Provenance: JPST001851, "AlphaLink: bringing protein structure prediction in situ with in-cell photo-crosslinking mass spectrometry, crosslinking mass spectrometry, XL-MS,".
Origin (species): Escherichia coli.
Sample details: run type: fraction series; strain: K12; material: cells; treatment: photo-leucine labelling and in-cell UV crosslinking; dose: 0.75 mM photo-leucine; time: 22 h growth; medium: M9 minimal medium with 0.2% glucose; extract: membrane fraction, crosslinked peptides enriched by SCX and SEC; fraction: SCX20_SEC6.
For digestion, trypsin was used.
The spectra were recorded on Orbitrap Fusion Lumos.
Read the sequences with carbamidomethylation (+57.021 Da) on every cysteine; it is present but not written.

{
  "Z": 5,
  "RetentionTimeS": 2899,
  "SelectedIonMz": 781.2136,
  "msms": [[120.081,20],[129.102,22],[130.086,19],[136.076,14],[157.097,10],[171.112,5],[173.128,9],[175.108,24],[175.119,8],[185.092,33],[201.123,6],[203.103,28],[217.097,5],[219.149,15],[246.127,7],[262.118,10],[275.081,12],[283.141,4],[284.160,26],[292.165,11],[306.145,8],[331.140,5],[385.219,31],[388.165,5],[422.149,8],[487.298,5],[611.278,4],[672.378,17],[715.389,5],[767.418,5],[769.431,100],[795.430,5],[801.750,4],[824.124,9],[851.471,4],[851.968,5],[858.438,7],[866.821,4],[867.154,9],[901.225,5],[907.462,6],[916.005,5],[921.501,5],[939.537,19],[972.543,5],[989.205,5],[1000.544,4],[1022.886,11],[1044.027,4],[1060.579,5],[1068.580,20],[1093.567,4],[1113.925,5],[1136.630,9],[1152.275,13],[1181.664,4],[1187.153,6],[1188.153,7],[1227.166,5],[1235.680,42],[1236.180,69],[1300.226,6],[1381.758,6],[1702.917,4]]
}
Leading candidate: TTVFNCLTGFYKPTGGTILLRDQHLEGLPGQQIAR
Assignment confidence: almost certain, 99%
Not ruled out: n/a
Mods: only the fixed ones | Calculated monoisotopic mass: 3901.0309 Da | Source protein: High-affinity branched-chain amino acid transport ATP-binding protein LivG (livG, P0A9S8) | Position in protein: 45-79 | Neutral mass: 3901.032 Da | Order not shown by the fragments: V3-N5, G9-Y11, G15-I18, L20-H24, G27-L28, G30-Q31, Q32-A34
Ions assigned: 120.081 immonium F, 136.076 immonium Y, 171.112 internal GL, 173.128 internal TV-CO, 175.108 a2, 175.119 y1, 185.092 b2-H2O, 201.123 internal TV, 203.103 b2, 262.118 internal FN, 275.081 internal NC, 283.141 internal PGQ, 284.160 b3-H2O, 292.165 internal YK, 306.145 internal TGF, 385.219 y7^2, 388.165 internal NCL, 422.149 internal FNC, 487.298 y4, 672.378 y6, 769.431 y7, 824.124 y23^3, 866.821 y24^3, 867.154 y24^3+i, 916.005 y16^2, 939.537 y9, 972.543 y17^2, 989.205 y27^3, 1022.886 y28^3, 1060.579 y29^3, 1068.580 y10, 1113.925 y30^3, 1136.630 y21^2, 1181.664 y11, 1187.153 y22^2, 1227.166 y23-NH3^2, 1235.680 y23^2, 1236.180 y23^2+i